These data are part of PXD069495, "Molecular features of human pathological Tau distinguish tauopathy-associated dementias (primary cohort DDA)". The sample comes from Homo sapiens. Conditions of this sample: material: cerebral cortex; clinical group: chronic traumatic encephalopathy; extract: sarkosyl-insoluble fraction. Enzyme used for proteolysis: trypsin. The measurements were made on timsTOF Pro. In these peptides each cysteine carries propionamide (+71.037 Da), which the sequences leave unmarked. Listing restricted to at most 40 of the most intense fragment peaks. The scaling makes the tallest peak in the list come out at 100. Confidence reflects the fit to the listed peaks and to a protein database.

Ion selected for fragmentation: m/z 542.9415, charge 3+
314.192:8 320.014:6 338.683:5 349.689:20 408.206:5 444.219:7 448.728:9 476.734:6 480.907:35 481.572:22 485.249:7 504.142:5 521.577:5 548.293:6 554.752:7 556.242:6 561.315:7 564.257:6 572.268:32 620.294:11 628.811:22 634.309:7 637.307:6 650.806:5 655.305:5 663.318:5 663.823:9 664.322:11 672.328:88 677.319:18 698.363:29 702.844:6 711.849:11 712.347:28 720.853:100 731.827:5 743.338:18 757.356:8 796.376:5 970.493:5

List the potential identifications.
{"SVPSLCGVDHTERR": "confident, 99%"}

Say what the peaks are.
561.315 -> y4, 698.363 -> y5, 349.689 -> y5++, 485.249 -> y8++, 572.268 -> y9++, 628.811 -> y10++, 672.328 -> y11++, 720.853 -> y12++, 480.907 -> y12+++, 314.192 -> y2-NH3, 796.376 -> y6-NH3, 476.734 -> y8-NH3++, 620.294 -> y10-NH3++, 663.318 -> y11-H2O++, 663.823 -> y11-NH3++, 711.849 -> y12-H2O++, 712.347 -> y12-NH3++, 664.322 -> y11-NH3++ isotope